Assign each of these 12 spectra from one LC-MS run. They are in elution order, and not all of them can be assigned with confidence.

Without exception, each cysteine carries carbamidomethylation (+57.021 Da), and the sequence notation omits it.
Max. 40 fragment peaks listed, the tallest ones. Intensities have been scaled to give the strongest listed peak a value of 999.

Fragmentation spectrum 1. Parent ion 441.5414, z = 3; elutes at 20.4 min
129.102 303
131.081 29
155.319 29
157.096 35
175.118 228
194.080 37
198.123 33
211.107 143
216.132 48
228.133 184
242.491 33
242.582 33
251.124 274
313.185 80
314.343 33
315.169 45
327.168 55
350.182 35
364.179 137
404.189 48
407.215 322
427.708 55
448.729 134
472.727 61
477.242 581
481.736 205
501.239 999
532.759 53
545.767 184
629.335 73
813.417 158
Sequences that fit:
1. VQTT[Phospho]PSKPGGDR | 0.95
Modifications: phosphorylation on T4
From protein: Cell division cycle protein 20 homolog (CDC20, Q12834)
Residues: 67-78
Taxon: Homo sapiens
Measured neutral mass: 1321.602 Da
Annotated peaks: 175.118 [y1], 198.123 [SK-H2O internal], 211.107 [b2-NH3], 216.132 [SK internal], 228.133 [b2], 251.124 [y5^2+], 313.185 [PSK internal], 315.169 [y6^2+], 404.189 [y4], 407.215 [y8^2+], 448.729 [y9-H3PO4^2+], 501.239 [y5], 629.335 [y6], 813.417 [y8]

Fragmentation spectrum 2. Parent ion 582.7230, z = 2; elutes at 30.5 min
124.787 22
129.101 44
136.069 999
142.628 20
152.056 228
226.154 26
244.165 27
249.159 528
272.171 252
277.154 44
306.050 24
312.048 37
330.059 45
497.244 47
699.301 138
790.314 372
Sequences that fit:
1. YLSDSCS[Phospho]PR | 0.40
2. YLS[Phospho]DSCSPR | 0.35
3. YLSDS[Phospho]CSPR | 0.10
The doubt is over which residue is modified.
From protein: Conserved oligomeric Golgi complex subunit 7 (COG7, P83436)
Residues: 500-508
Taxon: Homo sapiens
Measured neutral mass: 1163.431 Da
Annotated peaks (best match): 249.159 [a2], 272.171 [y2], 277.154 [b2], 790.314 [y7-H3PO4]

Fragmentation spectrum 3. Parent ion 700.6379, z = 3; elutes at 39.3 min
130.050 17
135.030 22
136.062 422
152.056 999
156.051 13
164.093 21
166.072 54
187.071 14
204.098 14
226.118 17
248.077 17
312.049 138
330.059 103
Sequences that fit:
1. EENVRNS[Phospho]FWIY[Phospho]DIVR | 0.60
Measured neutral mass: 2098.892 Da
Annotated peaks: none

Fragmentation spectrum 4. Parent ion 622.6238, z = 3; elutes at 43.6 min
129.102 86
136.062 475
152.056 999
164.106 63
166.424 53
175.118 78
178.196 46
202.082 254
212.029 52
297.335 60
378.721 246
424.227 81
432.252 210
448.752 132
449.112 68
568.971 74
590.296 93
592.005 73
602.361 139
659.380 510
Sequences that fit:
1. SNIHSSVM[Oxidation]AS[Phospho]PGGLSAVR | 0.60
2. SNIHSS[Phospho]VM[Oxidation]ASPGGLSAVR | 0.15
3. SNIHS[Phospho]SVM[Oxidation]ASPGGLSAVR | 0.15
The doubt is over which residue is modified.
From protein: Anillin (ANLN, Q9NQW6)
Residues: 918-935
Taxon: Homo sapiens
Measured neutral mass: 1864.850 Da
Annotated peaks (best match): 175.118 [y1], 202.082 [b2], 378.721 [y8^2+], 432.252 [y4], 448.752 [y10-H3PO4^2+], 602.361 [y6], 659.380 [y7]

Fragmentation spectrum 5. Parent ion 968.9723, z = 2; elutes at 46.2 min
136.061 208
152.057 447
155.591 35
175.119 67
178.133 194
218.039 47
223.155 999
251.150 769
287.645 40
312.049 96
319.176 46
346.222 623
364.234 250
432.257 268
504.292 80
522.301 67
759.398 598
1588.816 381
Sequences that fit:
1. HIISATSLSTS[Phospho]PTELGSR | 0.50
2. HIISATS[Phospho]LSTSPTELGSR | 0.15
3. HIISATSLS[Phospho]TSPTELGSR | 0.15
4. HIISAT[Phospho]SLSTSPTELGSR | 0.05
The doubt is over which residue is modified.
From protein: Protein PRRC2B (PRRC2B, Q5JSZ5)
Residues: 216-233
Taxon: Homo sapiens
Measured neutral mass: 1935.930 Da
Annotated peaks (best match): 175.119 [y1], 223.155 [a2], 251.150 [b2], 319.176 [y3], 346.222 [b3-H2O], 364.234 [b3], 432.257 [y4], 504.292 [b5-H2O], 522.301 [b5], 759.398 [y7], 1588.816 [y16-H3PO4]

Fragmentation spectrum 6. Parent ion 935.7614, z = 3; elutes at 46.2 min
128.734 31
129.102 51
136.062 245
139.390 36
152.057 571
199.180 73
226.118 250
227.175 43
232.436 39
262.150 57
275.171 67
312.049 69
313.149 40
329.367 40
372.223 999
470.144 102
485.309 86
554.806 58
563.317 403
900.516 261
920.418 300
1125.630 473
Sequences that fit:
1. YRDQQTQTS[Phospho]FSEEPQSSQLLPGAK | 0.35
2. YRDQQTQTSFS[Phospho]EEPQSSQLLPGAK | 0.35
3. YRDQQTQT[Phospho]SFSEEPQSSQLLPGAK | 0.15
The doubt is over which residue is modified.
From protein: Junctional cadherin 5-associated protein (JCAD, Q9P266)
Residues: 686-709
Taxon: Homo sapiens
Measured neutral mass: 2804.262 Da
Annotated peaks (best match): 129.102 [y1-H2O], 199.180 [LL-CO internal], 226.118 [PQ internal], 227.175 [LL internal], 275.171 [y3], 313.149 [PQS internal], 372.223 [y4], 485.309 [y5], 554.806 [y11-NH3^2+], 563.317 [y11^2+], 900.516 [y9], 920.418 [b7], 1125.630 [y11]

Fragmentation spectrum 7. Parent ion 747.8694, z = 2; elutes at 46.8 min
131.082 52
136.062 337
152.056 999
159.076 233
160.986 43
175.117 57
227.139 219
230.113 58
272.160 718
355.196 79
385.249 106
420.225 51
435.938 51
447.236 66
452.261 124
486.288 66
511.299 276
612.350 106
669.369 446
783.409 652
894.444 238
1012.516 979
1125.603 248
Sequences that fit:
1. SALLTQNGTGS[Phospho]LPR | 0.95
2. SALLTQNGT[Phospho]GSLPR | 0.05
The doubt is over which residue is modified.
Modifications: phosphorylation on S11
From protein: Pleckstrin homology-like domain family B member 1 (PHLDB1, Q86UU1)
Residues: 1007-1020
Taxon: Homo sapiens
Measured neutral mass: 1493.724 Da
Annotated peaks (best match): 131.082 [a2], 159.076 [b2], 175.117 [y1], 230.113 [TQ internal], 272.160 [b3], 385.249 [b4], 486.288 [b5], 511.299 [y5-H3PO4], 612.350 [y6-H3PO4], 669.369 [y7-H3PO4], 783.409 [y8-H3PO4], 1012.516 [b11-H3PO4], 1125.603 [b12-H3PO4]

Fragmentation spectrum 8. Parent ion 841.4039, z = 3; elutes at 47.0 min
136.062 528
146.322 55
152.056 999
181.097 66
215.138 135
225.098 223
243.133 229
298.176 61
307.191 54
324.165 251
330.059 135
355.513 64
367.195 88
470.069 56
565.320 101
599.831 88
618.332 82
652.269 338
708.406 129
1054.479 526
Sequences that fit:
1. SHVSSEPYEPIS[Phospho]PPQVPVVHEK | 0.55
Measured neutral mass: 2521.190 Da
Annotated peaks: 225.098 [b2], 324.165 [b3], 565.320 [y10^2+], 599.831 [y11-H3PO4^2+], 708.406 [y6]

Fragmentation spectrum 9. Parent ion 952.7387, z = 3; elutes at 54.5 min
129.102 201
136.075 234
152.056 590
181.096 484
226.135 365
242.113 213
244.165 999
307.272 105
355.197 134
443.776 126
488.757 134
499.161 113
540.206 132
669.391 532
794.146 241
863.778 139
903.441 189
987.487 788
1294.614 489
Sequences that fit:
1. TAS[Phospho]ISSS[Phospho]PSEGTPTVGSYGCTPQSLPK | 0.15
2. TASISSS[Phospho]PSEGT[Phospho]PTVGSYGCTPQSLPK | 0.15
3. TAS[Phospho]ISSSPSEGT[Phospho]PTVGSYGCTPQSLPK | 0.10
4. T[Phospho]ASISSS[Phospho]PSEGTPTVGSYGCTPQSLPK | 0.05
The doubt is over which residue is modified.
Measured neutral mass: 2855.194 Da
Annotated peaks (best match): 129.102 [y1-H2O], 136.075 [Y immonium], 242.113 [b3-H3PO4], 244.165 [y2], 355.197 [b4-H3PO4], 540.206 [b5], 669.391 [y6], 987.487 [y9], 1294.614 [y12]

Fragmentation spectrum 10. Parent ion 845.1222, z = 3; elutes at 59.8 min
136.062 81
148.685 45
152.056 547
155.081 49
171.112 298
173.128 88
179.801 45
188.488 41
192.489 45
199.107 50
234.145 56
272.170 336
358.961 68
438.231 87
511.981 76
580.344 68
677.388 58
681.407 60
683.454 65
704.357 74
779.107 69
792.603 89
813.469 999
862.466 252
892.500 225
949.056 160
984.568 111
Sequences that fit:
1. TPPTAALSAPPPLISTLGGRPVS[Phospho]PR | 0.75
2. TPPTAALSAPPPLIS[Phospho]TLGGRPVSPR | 0.10
3. TPPTAALSAPPPLIST[Phospho]LGGRPVSPR | 0.05
The doubt is over which residue is modified.
From protein: Autism susceptibility gene 2 protein (AUTS2, Q8WXX7)
Residues: 1211-1235
Taxon: Homo sapiens
Measured neutral mass: 2532.345 Da
Annotated peaks (best match): 171.112 [a2], 199.107 [b2], 272.170 [y2], 813.469 [y16-H3PO4^2+], 862.466 [y16^2+], 892.500 [y18-H3PO4^2+], 949.056 [y19-H3PO4^2+], 984.568 [y20-H3PO4^2+]

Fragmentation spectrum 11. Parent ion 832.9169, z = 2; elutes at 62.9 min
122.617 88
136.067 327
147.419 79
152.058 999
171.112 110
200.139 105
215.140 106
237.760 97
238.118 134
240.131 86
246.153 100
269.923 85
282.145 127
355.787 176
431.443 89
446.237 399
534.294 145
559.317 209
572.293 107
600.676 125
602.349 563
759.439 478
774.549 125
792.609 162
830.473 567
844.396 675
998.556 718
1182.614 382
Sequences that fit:
1. GLLTDS[Phospho]PAATVLAEAR | 0.99
Modifications: phosphorylation on S6
From protein: Pleckstrin homology-like domain family B member 1 (PHLDB1, Q86UU1)
Residues: 329-344
Taxon: Homo sapiens
Measured neutral mass: 1663.819 Da
Annotated peaks: 171.112 [b2], 215.140 [LT internal], 240.131 [PAA internal], 246.153 [y2], 446.237 [y4], 534.294 [y11-H3PO4^2+], 559.317 [y5], 759.439 [y7], 830.473 [y8], 998.556 [y10], 1182.614 [y12-H3PO4]

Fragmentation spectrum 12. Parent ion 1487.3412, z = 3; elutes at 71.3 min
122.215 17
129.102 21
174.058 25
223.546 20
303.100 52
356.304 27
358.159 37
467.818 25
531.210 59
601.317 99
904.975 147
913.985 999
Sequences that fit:
1. [Acetyl]-MELDLS[Phospho]PPHLSSS[Phospho]PEDLCPAPGTPPGTPRPPDTPLPEEVK | 0.10
2. [Acetyl]-MELDLS[Phospho]PPHLSSSPEDLCPAPGT[Phospho]PPGTPRPPDTPLPEEVK | 0.05
3. [Acetyl]-MELDLSPPHLSSS[Phospho]PEDLCPAPGT[Phospho]PPGTPRPPDTPLPEEVK | 0.05
4. [Acetyl]-MELDLS[Phospho]PPHLSSSPEDLCPAPGTPPGTPRPPDT[Phospho]PLPEEVK | 0.05
The doubt is over which residue is modified.
Measured neutral mass: 4459.002 Da
Annotated peaks (best match): 129.102 [y1-H2O], 174.058 [b1], 303.100 [b2], 358.159 [ELD internal], 531.210 [b4], 601.317 [y5], 904.975 [y17-H2O^2+], 913.985 [y17^2+]

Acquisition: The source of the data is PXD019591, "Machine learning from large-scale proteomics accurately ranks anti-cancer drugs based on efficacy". Sample species: Homo sapiens. Conditions of this sample: material: cancer cell line. The peptides come from proteins digested with trypsin. Data acquired on Q Exactive Plus.